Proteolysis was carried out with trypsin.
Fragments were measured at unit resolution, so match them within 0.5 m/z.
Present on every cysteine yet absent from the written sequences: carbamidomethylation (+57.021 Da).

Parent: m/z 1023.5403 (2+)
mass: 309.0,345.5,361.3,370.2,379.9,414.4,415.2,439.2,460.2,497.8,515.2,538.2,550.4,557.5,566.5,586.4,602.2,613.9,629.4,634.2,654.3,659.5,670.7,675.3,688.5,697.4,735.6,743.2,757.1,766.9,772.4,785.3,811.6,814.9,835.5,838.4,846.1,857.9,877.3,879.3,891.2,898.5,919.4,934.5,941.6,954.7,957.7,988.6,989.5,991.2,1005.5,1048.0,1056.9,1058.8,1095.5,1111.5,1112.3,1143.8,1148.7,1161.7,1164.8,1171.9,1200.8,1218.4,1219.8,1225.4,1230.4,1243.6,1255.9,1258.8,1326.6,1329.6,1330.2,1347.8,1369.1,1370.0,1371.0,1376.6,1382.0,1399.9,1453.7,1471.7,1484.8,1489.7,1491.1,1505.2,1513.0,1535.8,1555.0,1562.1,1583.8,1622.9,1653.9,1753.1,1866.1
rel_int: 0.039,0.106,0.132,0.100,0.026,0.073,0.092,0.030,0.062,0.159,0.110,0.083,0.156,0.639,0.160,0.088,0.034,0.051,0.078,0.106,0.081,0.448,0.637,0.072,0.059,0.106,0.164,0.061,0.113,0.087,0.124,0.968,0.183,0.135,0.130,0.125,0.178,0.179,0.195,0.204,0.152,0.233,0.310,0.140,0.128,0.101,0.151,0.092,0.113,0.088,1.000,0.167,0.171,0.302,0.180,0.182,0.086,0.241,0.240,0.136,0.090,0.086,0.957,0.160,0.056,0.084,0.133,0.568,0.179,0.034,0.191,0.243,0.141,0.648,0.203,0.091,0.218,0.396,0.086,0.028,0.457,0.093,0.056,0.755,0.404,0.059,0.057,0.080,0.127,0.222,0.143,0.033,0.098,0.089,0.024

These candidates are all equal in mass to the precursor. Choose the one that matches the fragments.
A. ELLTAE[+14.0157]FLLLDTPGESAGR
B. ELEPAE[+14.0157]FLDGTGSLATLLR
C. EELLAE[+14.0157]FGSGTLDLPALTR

Choice C, EELLAE[+14.0157]FGSGTLDLPALTR.

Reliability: strong, 90%
Peaks accounted for:
785.3: y7
1200.8: y12
1489.7: b14
1347.8: y13
557.5: y5
670.7: y6
1491.1: y14
1376.6: b13
1143.8: y11
1148.7: b11
898.5: y8
1562.1: y15
1056.9: y10
838.4: y16++
1753.1: b17-H2O
460.2: y4